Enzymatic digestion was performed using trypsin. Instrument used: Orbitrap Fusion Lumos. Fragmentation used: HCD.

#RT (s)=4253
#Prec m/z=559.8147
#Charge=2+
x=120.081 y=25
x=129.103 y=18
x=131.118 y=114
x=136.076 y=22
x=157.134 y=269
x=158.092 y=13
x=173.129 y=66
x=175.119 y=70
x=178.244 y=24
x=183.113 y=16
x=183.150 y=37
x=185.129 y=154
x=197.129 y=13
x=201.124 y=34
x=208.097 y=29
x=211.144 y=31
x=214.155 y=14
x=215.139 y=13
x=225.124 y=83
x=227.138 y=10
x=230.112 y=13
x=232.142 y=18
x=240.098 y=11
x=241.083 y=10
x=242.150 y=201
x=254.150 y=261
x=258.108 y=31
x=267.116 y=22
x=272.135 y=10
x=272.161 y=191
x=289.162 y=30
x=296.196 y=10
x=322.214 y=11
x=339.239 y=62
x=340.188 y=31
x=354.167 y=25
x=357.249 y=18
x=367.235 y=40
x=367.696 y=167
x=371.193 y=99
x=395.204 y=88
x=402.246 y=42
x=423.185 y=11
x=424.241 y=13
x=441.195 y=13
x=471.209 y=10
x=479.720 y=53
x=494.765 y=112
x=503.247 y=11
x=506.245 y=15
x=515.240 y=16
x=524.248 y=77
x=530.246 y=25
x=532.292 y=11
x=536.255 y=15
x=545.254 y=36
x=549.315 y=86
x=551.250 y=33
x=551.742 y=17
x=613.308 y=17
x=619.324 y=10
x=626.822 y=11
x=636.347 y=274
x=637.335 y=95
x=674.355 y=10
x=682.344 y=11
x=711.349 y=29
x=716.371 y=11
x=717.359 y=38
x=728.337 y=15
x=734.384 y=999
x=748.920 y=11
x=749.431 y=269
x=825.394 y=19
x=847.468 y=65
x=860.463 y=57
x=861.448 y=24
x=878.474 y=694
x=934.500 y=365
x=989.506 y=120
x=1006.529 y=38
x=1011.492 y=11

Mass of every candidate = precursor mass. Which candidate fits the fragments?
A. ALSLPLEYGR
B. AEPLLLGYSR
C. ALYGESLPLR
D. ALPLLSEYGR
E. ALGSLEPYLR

A, which is ALSLPLEYGR. b and y ions matched in the spectrum: 12 for A, 1 for B, 4 for C, 6 for D and 4 for E.

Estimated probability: 0.99
Matched peaks: imm Y 136.076; a2 157.134; y1-NH3 158.092; internal LS-CO 173.129; y1 175.119; internal LS-H2O 183.113; internal LP-CO 183.150; b2 185.129; internal LS 201.124; internal LP 211.144; y2 232.142; b3-H2O 254.150; b3 272.161; internal PLE 340.188; b4-H2O 367.235; y6^2+ 367.696; y3 395.204; y7^2+ 424.241; y4 524.248; y5-H2O 619.324; y5 637.335; y6-H2O 716.371; y6-NH3 717.359; y6 734.384; y7 847.468; y8 934.500